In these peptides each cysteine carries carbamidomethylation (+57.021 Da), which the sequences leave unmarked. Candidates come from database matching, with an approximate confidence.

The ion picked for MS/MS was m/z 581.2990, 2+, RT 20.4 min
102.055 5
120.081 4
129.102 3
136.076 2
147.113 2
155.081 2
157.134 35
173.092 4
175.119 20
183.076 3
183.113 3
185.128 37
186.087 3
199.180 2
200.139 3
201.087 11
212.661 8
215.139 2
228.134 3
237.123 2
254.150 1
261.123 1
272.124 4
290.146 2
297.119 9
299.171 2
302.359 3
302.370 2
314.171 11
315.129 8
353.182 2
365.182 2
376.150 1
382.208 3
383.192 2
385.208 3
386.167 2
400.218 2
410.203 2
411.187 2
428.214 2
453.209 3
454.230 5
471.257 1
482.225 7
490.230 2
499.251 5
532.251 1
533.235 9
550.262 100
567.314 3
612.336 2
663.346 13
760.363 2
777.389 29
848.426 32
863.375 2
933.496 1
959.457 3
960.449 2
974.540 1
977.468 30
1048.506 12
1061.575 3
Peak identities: {"175.119": "y1", "290.146": "y2", "453.209": "y3", "550.262": "y4", "663.346": "y5", "777.389": "y6", "848.426": "y7", "977.468": "y8", "1048.506": "y9", "185.128": "b2", "314.171": "b3", "385.208": "b4", "499.251": "b5", "612.336": "b6", "532.251": "y4-H2O", "533.235": "y4-NH3", "760.363": "y6-NH3", "959.457": "y8-H2O", "960.449": "y8-NH3", "482.225": "b5-NH3", "157.134": "a2", "471.257": "a5", "173.092": "AE-CO internal", "183.076": "AE-H2O internal", "186.087": "AN internal", "200.139": "NI-CO internal", "201.087": "AE internal", "228.134": "NI internal", "261.123": "PY internal", "272.124": "AEA internal", "297.119": "EAN-H2O internal", "299.171": "ANI internal", "315.129": "EAN internal", "376.150": "PYD internal", "386.167": "AEAN internal", "428.214": "EANI internal", "102.055": "E immonium", "136.076": "Y immonium"}
Candidates, best first:
- LAEANIPYDR (confidence 99%)
Calculated monoisotopic mass: 1160.5826 Da
Error: +0.7 ppm
Matched intensity: 87%
Bond coverage: 9 of 9
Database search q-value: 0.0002
Cleavage: one end was not made by the enzyme
Order not shown by the fragments: none

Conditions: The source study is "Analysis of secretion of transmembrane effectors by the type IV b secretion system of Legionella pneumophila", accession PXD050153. The sample originates from Legionella pneumophila. Digestion was done with trypsin. Spectra were acquired by HCD fragmentation; the instrument was Q Exactive.